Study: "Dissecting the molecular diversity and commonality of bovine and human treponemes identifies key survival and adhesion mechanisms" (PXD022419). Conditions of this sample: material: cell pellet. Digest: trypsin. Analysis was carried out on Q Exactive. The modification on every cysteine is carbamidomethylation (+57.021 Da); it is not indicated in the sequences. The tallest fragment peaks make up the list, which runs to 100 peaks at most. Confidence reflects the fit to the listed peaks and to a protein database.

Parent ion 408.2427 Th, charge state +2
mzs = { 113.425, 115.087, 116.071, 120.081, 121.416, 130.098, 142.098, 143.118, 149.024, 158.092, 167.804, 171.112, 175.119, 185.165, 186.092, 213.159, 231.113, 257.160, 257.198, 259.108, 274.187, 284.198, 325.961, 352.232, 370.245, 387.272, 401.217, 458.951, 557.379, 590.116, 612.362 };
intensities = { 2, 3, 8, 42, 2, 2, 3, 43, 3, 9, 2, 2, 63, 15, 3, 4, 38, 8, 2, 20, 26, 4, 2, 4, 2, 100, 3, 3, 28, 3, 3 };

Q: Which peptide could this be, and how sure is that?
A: [Gln->pyro-Glu]-QFGILVR
ID confidence: 0.98

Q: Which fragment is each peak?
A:
- y3, 387.27
- y1, 175.12
- internal-GI-CO, 143.12
- Imm-F, 120.08
- a2, 231.11
- y5, 557.38
- y2, 274.19
- b2, 259.11
- internal-LV-CO, 185.17
- y1-NH3, 158.09
- y2-NH3, 257.16
- internal-LV, 213.16
- internal-GIL, 284.20
- y3-NH3, 370.25
- internal-GI, 171.11